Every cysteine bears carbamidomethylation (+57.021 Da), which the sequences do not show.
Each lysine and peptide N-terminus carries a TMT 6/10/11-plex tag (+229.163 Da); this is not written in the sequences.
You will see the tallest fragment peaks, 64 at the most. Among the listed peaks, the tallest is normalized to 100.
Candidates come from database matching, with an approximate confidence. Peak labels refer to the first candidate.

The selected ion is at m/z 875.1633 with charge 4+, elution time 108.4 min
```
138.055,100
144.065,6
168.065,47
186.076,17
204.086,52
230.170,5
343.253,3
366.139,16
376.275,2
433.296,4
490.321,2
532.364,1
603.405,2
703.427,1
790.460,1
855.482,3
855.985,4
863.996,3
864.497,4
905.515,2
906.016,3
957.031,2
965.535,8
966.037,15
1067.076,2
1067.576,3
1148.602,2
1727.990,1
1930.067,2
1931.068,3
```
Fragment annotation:
ox HexNAc fragment	138.055
ox HexNAc	204.086
ox HexNAc-2H2O	168.065
ox HexNAc-H2O	186.076
ox HexHexNAc	366.139
Y1++ M+1	966.037
Y1++	965.535
ox HexNAc fragment	144.065
intact tag	230.170
y2+	433.296
Y0++ M+1	864.497
Y2++ M+1	1067.576
Y0++	863.996
Y1+ M+1	1931.068
b1+	343.253
y1+	376.275
b2+	490.321
Y2++	1067.076
Y1+	1930.067
b3+	603.405
y5+	703.427
y6+	790.460
y3+	532.364
Peptide call: LFLGNYSGNVGK with an N-glycan of about 1769 Da, composition not settled, taking the precursor as the M+2 isotope peak (0.90)

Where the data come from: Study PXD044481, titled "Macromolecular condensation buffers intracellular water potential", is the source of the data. The sample was sourced from Mus musculus. The sample: material: primary lung fibroblasts; tmt channels: control, hypoosmotic, hyperosmotic, low temperature, high temperature (duplicates) mixed in one run. Proteins were subjected to digestion with trypsin. Instrument used: Q Exactive. Fragmentation used: HCD.